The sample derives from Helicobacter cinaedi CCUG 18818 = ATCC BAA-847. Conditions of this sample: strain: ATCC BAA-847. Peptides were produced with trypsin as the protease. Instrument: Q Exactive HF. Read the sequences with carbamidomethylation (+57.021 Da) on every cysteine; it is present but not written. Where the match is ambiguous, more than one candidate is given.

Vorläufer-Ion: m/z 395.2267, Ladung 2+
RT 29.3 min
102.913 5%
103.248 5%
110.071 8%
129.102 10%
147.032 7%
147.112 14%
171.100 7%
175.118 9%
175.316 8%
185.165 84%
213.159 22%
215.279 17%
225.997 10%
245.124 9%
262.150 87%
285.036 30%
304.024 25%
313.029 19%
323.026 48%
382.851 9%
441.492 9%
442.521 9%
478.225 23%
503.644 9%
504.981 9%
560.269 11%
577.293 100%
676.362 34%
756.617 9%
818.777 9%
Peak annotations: 175.118 y1 | 185.165 a2 | 213.159 b2 | 245.124 y2-NH3 | 262.150 y2 | 478.225 y4 | 560.269 y5-NH3 | 577.293 y5 | 676.362 y6
Top hit: IVVTDSR [confident, 99%]
PTMs: none | Formula: C33H60N10O12 | Mass error: -0.5 ppm | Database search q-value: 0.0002 | Taxon: Helicobacter cinaedi | Neutral mass: 788.439 Da | Order not fixed by the main ion series: T4-D5